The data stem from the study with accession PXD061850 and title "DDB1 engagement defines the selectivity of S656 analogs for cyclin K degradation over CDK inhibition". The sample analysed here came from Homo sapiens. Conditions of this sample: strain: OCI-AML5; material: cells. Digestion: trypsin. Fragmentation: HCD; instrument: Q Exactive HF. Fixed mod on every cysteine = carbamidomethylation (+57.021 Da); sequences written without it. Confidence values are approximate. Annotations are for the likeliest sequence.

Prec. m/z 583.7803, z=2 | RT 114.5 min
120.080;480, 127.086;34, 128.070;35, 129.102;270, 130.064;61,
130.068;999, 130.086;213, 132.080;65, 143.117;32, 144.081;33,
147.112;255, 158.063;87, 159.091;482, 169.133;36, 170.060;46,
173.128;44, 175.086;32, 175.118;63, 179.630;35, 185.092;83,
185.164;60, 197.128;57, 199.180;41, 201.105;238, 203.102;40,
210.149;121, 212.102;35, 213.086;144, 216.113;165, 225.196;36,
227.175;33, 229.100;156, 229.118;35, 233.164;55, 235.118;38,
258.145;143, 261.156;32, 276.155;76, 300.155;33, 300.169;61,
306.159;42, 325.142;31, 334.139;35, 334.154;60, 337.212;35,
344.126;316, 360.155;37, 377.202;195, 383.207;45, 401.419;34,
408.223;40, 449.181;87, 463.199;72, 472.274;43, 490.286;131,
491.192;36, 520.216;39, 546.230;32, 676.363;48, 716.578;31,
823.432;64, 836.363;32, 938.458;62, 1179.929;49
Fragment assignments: 147.112 y1+; 276.155 y2+; 377.202 y3+; 490.286 y4+; 676.363 y5+; 823.432 y6+; 938.458 y7+; 158.063 b1+; 229.100 b2+; 344.126 b3+; 491.192 b4+; 129.102 y1-H2O+; 130.086 y1-NH3+; 258.145 y2-H2O+; 472.274 y4-H2O+; 130.068 a1+; 201.105 a2+; 463.199 a4+; 300.169 internal WL; 306.159 internal FW-CO; 334.139 internal ADF; 334.154 internal FW; 449.181 internal DFW; 520.216 internal ADFW; 120.080 F immonium; 159.091 W immonium
Peptide: (+26.02)-MADFWLTEK [90%]
PTMs: an acetaldehyde adduct on the N-terminus
Calculated monoisotopic mass: 1165.5478 Da
Error: -1.5 ppm
Bonds covered: 8 of 8
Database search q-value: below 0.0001
Order not shown by the fragments: none